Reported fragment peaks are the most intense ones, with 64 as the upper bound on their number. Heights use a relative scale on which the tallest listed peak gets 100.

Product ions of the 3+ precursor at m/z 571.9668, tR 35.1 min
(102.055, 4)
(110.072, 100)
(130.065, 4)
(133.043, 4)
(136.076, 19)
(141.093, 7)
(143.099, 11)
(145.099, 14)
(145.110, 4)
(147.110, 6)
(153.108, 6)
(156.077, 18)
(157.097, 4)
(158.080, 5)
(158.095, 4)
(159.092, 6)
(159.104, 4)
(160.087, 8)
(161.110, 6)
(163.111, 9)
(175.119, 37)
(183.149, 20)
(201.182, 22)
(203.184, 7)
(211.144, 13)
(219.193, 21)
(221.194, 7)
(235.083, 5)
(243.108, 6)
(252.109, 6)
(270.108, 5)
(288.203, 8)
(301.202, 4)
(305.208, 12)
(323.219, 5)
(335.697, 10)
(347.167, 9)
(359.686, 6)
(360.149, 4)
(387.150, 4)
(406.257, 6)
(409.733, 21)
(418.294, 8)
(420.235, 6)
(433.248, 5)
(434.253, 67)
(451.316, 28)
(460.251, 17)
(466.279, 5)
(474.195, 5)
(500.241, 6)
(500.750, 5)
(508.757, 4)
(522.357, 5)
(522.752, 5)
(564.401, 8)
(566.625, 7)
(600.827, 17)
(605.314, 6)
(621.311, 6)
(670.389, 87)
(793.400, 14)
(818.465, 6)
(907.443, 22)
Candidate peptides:
- [iTRAQ8plex]-EPFDNHPLLGDR	99%
Modifications: an iTRAQ 8-plex tag on the N-terminus
Elemental formula: C69[13C]7H116N21[15N]O23
Calculated mass: 1712.8789 Da
Share of listed intensity explained: 52%
Bonds covered: 7 of 11
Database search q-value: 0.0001
Protein match: Putative phosphatidylinositol transfer protein beta isoform isoform X1 (C7M84_004372, A0A3R7P6R2)
Protein's organism: Penaeus vannamei
Annotation: [(102.055, "Imm-E"), (110.072, "Imm-H"), (158.095, "y1-NH3"), (175.119, "y1"), (183.149, "internal PL-CO"), (211.144, "internal PL"), (252.109, "internal NH"), (335.697, "y6++"), (347.167, "y3"), (406.257, "a1"), (434.253, "b1"), (460.251, "y4"), (474.195, "internal PFDN"), (522.752, "b6++"), (670.389, "y6"), (793.400, "b4"), (907.443, "b5")]

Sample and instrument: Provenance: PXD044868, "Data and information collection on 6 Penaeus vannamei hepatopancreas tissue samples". The analysed material came from Penaeus vannamei. Conditions of this sample: material: hepatopancreas; treatment: white spot syndrome virus infection; time: 12 h post infection. Digestion was done with trypsin. Source instrument: Q Exactive HF.